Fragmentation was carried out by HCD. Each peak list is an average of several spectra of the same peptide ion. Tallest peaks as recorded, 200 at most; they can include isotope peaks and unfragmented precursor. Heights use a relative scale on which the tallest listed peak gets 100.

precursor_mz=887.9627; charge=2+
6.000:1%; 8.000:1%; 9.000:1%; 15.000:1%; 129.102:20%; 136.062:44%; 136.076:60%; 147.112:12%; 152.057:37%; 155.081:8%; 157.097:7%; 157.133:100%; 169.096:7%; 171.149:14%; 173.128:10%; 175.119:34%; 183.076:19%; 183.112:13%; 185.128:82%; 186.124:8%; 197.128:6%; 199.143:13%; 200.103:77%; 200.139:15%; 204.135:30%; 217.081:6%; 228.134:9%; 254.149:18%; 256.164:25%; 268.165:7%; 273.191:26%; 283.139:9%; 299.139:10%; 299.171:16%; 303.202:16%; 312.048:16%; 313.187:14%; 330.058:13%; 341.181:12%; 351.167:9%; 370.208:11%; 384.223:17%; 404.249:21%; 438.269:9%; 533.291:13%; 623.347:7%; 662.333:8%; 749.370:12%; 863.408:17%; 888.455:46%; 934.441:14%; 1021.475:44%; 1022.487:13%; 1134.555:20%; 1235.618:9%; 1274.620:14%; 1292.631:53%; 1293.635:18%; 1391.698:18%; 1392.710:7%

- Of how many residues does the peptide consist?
  The peptide is 18 residues long.

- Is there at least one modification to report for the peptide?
  Yes, it bears methylation on D13.

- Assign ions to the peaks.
  y1 = 147.11, y2 = 204.14, y3 = 303.20, y4 = 404.25, y5 = 533.29, y6 = 662.33, y7 = 749.37, y8 = 863.41, y9 = 934.44, y10 = 1021.48, y11 = 1134.56, y12 = 1235.62, y13 = 1292.63, y14 = 1391.70, b2 = 185.13, b3 = 256.16, b4 = 384.22, y1-H2O = 129.10, y2-H2O = 186.12, y13-H2O = 1274.62, b7-H2O = 623.35, a2 = 157.13, int. VG = 157.10, int. AQ = 200.10, int. QV-CO = 200.14, int. SD(+14.02) = 217.08, int. QV = 228.13, int. AQV = 299.17, int. IAQ = 313.19, y10 M+1 = 1022.49, y13 M+1 = 1293.64, y14 M+1 = 1392.71

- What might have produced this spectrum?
  1. AIAQVGTISANSD(+14.02)ETVGK (confidence 0.95)

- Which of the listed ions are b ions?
  b2, b3 and b4.